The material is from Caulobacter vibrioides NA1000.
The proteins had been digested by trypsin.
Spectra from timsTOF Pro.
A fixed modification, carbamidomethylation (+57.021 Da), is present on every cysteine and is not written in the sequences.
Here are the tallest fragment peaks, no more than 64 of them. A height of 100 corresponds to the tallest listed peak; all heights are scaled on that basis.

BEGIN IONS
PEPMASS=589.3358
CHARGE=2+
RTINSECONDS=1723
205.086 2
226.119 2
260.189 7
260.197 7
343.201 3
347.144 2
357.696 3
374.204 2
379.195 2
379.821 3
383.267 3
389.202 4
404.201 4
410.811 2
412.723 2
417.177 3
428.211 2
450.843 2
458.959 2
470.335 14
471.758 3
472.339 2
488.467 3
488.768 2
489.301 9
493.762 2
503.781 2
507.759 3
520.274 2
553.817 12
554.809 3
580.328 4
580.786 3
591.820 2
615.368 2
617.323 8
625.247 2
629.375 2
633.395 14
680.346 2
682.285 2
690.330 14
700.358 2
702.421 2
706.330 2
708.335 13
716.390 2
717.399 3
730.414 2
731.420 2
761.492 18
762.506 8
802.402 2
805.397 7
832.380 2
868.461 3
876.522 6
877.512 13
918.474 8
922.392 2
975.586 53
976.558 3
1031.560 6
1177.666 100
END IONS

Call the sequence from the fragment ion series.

Since the precursor at m/z 589.3358 has charge 2+, its neutral mass is 1176.657 Da.

The y ions, taken from the C-terminus, build up from water plus a proton (19.018):
y2 260.197: +241.179 = a gap, perhaps K + L/I
y4 470.335: +210.138 = a gap, perhaps L/I + P
y5 633.395: +163.060 = Y
y6 761.492: +128.097 = K
y7 876.522: +115.030 = D
y8 975.586: +99.064 = V
Spacing between the final y ion and MH+: 202.08 = a gap, perhaps A + M, or D + S, or T + T

b ladder, starting at 1.007 for a proton, read from the N-terminus:
b 417.177: +416.170 = residues left unassigned
b 708.335: +291.158 = a gap, perhaps K + Y
b 805.397: +97.062 = P
b 918.474: +113.077 = L/I
b 1031.560: +113.086 = L/I
Delta (MH+ - H2O - last b): 128.09 = K

Reading, N- to C-terminus: [gap 202.08]VDKYPLLK (unresolved stretches are given as masses). L is written for L/I.

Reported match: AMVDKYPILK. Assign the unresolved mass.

AM accounts for the 202.08 gap (calc. 202.078).
The peptide's calculated mass is 1176.658 Da.

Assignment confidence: 99%
Labelled peaks:
260.197 → y2
374.204 → int YPI
417.177 → b4
470.335 → y4
553.817 → y9(2+)
580.328 → precursor-H2O(2+)
633.395 → y5
680.346 → a6
690.330 → b6-H2O
708.335 → b6
761.492 → y6
805.397 → b7
876.522 → y7
918.474 → b8
975.586 → y8
1031.560 → b9
1177.666 → precursor